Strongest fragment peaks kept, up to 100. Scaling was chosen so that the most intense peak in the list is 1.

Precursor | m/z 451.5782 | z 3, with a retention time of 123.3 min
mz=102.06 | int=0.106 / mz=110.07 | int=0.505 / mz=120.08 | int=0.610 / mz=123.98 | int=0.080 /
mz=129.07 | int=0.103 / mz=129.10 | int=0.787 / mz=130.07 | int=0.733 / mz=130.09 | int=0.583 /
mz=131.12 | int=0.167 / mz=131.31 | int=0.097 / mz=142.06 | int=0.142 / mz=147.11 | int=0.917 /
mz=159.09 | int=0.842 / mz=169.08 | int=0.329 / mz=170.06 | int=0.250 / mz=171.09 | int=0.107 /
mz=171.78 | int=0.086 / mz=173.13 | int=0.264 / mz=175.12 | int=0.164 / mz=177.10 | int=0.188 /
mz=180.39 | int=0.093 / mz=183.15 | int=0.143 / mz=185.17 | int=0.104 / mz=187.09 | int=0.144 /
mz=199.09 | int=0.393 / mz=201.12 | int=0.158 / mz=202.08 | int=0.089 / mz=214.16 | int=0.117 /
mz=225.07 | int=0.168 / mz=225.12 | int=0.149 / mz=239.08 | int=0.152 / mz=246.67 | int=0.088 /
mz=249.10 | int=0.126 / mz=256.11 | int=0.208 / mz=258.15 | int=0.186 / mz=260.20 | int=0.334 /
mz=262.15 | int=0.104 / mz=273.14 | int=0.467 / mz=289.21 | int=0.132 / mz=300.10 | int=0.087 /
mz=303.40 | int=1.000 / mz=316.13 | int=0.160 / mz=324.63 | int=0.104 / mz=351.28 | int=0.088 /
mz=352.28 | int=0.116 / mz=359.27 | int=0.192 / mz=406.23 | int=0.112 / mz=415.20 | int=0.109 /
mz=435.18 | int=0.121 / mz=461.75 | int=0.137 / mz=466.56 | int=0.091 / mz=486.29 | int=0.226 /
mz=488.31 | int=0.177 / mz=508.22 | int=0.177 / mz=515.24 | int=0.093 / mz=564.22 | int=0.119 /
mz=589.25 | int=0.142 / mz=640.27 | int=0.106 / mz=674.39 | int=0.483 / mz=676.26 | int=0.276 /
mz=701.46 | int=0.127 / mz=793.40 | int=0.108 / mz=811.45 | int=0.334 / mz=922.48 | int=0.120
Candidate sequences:
1. NWLQHWEVLK (0.99)
Modified residues: none; Chemical formula: C65H93N17O15; Calculated mass: 1351.7037 Da; Precursor error: +6.7 ppm; Explained intensity: 41%; Bonds covered: 6 of 9; Observed mass: 1351.713 Da; Order not fixed by the main ion series: N1-Q4
Assignments:
  147.11 y1
  159.09 immonium W
  129.10 y1-H2O
  130.09 y1-NH3
  110.07 immonium H
  674.39 y5
  273.14 a2
  260.20 y2
  811.45 y6
  359.27 y3
  488.31 y4
  461.75 y7-NH3(2+)
  922.48 y7-NH3
  406.23 y6(2+)
  415.20 WEV internal
  102.06 immonium E

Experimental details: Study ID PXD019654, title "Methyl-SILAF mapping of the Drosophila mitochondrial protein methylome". The analysed material came from Drosophila melanogaster. Digestion protease: trypsin. Peptide fragmentation: HCD.